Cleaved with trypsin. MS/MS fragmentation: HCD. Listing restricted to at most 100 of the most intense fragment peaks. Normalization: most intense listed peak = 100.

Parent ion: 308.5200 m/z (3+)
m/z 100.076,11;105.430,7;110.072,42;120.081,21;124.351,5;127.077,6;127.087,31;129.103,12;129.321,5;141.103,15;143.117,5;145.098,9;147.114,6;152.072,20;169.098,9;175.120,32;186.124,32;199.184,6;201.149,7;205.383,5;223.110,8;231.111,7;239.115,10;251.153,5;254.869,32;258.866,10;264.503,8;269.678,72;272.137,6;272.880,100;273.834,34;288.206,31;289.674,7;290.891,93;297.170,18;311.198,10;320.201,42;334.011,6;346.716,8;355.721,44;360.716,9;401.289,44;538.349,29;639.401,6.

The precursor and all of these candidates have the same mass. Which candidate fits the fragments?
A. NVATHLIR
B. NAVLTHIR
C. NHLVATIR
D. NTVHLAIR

The answer is A, NVATHLIR. Matched ions (b and y): 9 for A, 4 for B, 2 for C and 2 for D.

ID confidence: 99%
Annotation: 269.678 y4^2; 355.721 y6^2; 401.289 y3; 320.201 y5^2; 110.072 imm H; 175.120 y1; 186.124 a2; 288.206 y2; 538.349 y4; 311.198 y5-18^2; 239.115 internal TH; 346.716 y6-18^2; 201.149 y3^2; 639.401 y5; 251.153 internal HL